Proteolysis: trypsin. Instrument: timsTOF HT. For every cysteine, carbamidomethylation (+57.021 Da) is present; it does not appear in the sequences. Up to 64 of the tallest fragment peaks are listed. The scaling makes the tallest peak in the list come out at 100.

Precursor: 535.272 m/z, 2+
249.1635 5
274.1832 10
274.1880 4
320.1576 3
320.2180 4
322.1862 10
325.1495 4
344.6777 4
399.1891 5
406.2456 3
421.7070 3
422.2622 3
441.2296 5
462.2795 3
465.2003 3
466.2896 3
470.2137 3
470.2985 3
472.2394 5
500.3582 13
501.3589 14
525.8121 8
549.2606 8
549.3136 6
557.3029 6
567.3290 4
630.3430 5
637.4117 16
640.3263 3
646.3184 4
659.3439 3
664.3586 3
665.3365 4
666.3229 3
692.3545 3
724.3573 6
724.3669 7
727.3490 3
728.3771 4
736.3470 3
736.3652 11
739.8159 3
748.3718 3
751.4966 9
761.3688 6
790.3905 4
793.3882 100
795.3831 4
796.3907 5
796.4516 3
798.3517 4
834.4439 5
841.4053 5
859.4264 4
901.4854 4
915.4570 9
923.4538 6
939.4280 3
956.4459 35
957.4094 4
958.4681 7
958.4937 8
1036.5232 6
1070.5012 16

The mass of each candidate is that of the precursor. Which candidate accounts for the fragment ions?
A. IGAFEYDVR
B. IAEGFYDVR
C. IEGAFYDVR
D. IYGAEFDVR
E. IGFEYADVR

Final answer: D, IYGAEFDVR. b and y ions with a match: 2 for A, 2 for B, 2 for C, 4 for D and 2 for E.

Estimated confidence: near certain
Peak identities:
249.1635,a2
274.1880,y2
470.2137,y8-NH3^2+
736.3652,y6
793.3882,y7
939.4280,y8-NH3
956.4459,y8